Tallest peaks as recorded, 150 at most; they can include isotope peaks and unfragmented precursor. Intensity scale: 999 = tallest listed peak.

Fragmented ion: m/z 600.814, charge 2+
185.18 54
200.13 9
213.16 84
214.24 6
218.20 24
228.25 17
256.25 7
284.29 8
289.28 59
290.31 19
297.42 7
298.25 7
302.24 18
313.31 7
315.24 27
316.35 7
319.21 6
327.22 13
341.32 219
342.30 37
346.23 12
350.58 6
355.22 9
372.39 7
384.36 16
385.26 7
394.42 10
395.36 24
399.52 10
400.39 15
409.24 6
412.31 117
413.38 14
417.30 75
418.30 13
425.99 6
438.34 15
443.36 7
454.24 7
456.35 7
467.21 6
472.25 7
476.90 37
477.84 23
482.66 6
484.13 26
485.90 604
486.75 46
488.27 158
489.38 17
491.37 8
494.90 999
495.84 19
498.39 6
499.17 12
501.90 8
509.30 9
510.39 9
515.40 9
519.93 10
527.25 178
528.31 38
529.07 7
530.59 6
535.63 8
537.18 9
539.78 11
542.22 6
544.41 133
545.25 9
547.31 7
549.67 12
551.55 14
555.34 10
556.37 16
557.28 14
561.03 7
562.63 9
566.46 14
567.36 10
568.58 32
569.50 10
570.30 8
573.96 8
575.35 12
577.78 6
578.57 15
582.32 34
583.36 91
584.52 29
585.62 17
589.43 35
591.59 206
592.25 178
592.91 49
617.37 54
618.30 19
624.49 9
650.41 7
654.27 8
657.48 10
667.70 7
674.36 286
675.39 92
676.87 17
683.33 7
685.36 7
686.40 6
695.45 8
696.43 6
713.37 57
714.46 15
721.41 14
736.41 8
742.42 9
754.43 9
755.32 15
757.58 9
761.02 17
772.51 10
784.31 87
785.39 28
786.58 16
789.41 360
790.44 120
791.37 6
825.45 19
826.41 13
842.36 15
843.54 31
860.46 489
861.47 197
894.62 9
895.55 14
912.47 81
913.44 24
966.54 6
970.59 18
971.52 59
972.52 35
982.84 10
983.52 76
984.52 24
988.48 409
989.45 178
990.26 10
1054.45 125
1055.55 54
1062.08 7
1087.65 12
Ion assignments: 185.18: a2, 213.16: b2, 218.20: y2, 289.28: y3, 341.32: b3, 412.31: b4, 413.38: b4 isotope, 417.30: y4, 418.30: y4 isotope, 485.90: y10-H2O(2+), 488.27: y5, 489.38: y5 isotope, 494.90: y10(2+), 527.25: b5, 528.31: b5 isotope, 544.41: y11(2+), 591.59: p-H2O(2+), 617.37: y6, 618.30: y6 isotope, 674.36: y7, 675.39: y7 isotope, 713.37: b7, 714.46: b7 isotope, 784.31: b8, 785.39: b8 isotope, 789.41: y8, 790.44: y8 isotope, 860.46: y9, 861.47: y9 isotope, 912.47: b9, 913.44: b9 isotope, 971.52: y10-NH3, 972.52: y10-NH3 isotope, 983.52: b10, 984.52: b10 isotope, 988.48: y10, 989.45: y10 isotope, 1054.45: b11, 1055.55: b11 isotope
Rank 1: IVQADGEAQAAK
How sure: 0.99
Runners-up: none
Modifications: none | Elemental formula: C50H85N15O19 | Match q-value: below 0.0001 | Protein match: Prohibitin (A0A8W8K0N9) | Residues: 222-233 | Organism: Magallana gigas | Observed mass: 1199.613 Da | Residues whose order the peaks leave open: none

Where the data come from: The sample was sourced from Magallana gigas. Sample details: material: gill mitochondria; extract: phosphoprotein-enriched mitochondrial proteins. Proteins were proteolysed with trypsin. The fragment scans are low resolution (about ±0.5 m/z).